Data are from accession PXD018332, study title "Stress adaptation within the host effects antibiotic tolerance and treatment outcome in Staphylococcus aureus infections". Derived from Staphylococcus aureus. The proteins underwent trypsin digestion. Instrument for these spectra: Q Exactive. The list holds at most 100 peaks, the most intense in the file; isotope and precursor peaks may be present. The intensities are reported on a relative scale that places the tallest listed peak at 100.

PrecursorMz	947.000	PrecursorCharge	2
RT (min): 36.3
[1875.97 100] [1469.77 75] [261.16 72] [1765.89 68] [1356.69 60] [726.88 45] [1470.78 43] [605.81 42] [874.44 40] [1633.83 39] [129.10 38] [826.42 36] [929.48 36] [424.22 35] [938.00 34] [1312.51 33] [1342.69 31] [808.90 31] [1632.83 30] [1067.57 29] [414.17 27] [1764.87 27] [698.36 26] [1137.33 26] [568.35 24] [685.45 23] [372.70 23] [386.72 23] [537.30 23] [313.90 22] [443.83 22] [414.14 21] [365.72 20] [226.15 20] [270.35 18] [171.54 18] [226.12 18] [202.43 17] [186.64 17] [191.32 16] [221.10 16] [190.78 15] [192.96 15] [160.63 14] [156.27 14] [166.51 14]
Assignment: KPTSHFQLSTTQLYNK
Confidence: 0.99
Other candidates: none
Elemental formula: C85H133N23O26
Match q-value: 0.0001
Order not shown by the fragments: T3-H5, L8-Q12, N15-K16
Ions assigned:
129.10 → y1-H2O
226.15 → b2
261.16 → y2
424.22 → y3
537.30 → y4
605.81 → b11-H2O²⁺
698.36 → b6
726.88 → b13-NH3²⁺
826.42 → b7
874.44 → y15-NH3²⁺
938.00 → parent-H2O²⁺
1067.57 → y9
1342.69 → y11
1356.69 → b12
1469.77 → b13
1470.78 → b13 M+1
1632.83 → b14
1633.83 → b14 M+1
1764.87 → y15